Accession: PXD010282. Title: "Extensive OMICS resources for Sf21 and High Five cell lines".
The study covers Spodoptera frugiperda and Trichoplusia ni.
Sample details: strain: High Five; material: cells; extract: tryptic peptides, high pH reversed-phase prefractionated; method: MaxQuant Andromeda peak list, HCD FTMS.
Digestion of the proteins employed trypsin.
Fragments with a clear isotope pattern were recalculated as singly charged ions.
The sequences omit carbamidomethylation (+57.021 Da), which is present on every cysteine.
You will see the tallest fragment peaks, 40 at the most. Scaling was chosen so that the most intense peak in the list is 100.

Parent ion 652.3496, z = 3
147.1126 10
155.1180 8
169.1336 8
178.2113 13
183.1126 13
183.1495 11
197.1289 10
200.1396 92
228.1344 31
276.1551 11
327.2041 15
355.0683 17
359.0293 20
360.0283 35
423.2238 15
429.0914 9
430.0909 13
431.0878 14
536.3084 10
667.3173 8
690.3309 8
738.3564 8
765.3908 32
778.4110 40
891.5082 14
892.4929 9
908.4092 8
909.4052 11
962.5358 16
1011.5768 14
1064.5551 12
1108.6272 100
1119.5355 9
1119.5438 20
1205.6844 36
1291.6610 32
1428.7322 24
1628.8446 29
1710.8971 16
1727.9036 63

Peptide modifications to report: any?
No modifications to list.

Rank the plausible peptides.
NLVVTHSNQALNQLFEK, almost certain, 99%

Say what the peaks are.
147.1126	y1+
200.1396	a2+
228.1344	b2+
276.1551	y2+
327.2041	b3+
423.2238	y3+
536.3084	y4+
765.3908	y13++
778.4110	y6+
891.5082	y7+
962.5358	y8+
1064.5551	b10+
1291.6610	b12+
1428.7322	y12+
1628.8446	y14+
1710.8971	y15-NH3+
1727.9036	y15+

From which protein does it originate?
RNA helicase aquarius (LOC118275815, A0A9R0EUE9, Spodoptera frugiperda), residues 846 to 862 (other genes whose proteins hold it: 1).

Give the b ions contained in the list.
b2, b3, b10 and b12.